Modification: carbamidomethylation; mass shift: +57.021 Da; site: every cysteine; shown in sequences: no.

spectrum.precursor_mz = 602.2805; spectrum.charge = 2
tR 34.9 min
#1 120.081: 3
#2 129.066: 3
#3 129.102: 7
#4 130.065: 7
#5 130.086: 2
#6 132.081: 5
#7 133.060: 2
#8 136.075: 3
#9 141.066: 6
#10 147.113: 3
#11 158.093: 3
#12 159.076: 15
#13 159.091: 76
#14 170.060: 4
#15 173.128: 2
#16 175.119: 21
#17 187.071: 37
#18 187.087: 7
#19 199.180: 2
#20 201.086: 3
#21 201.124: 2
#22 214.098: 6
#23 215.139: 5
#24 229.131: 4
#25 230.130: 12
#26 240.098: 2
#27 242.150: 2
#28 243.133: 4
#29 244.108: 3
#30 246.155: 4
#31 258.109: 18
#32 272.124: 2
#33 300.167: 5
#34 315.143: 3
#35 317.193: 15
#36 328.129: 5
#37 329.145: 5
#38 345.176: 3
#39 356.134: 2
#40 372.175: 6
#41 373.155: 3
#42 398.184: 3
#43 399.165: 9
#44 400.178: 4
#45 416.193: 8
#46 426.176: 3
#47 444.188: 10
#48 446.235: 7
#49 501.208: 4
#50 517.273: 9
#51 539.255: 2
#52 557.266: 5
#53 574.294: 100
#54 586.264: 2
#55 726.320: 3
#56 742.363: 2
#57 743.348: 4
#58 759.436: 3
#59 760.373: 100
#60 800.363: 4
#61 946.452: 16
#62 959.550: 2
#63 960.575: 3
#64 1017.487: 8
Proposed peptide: GEAWWGAEAAR (confidence 99%)
Precursor mass error: -0.4 ppm
Share of listed intensity explained: 78%
Bond coverage: 9 of 10
Measured neutral mass: 1202.546 Da
Fragment matches: GA internal (129.07) | y1-NH3 (158.09) | a2 (159.08) | immonium W (159.09) | y1 (175.12) | b2 (187.07) | EA internal (201.09) | y2-NH3 (229.13) | b3-H2O (240.10) | WG internal (244.11) | y2 (246.16) | b3 (258.11) | AEA internal (272.12) | y3-NH3 (300.17) | WGA internal (315.14) | y3 (317.19) | GAEA internal (329.15) | y7-NH3++ (372.18) | a4 (416.19) | b4-H2O (426.18) | b4 (444.19) | y4 (446.24) | y5 (517.27) | y6-NH3 (557.27) | y6 (574.29) | y7-H2O (742.36) | y7-NH3 (743.35) | y7 (760.37) | y8 (946.45) | y9 (1017.49)

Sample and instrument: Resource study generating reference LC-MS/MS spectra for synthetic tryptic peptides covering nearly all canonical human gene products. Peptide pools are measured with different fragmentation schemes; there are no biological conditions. Experimental condition: run type: standard. Fragment ions were generated by HCD. These are synthetic peptides, not a digest.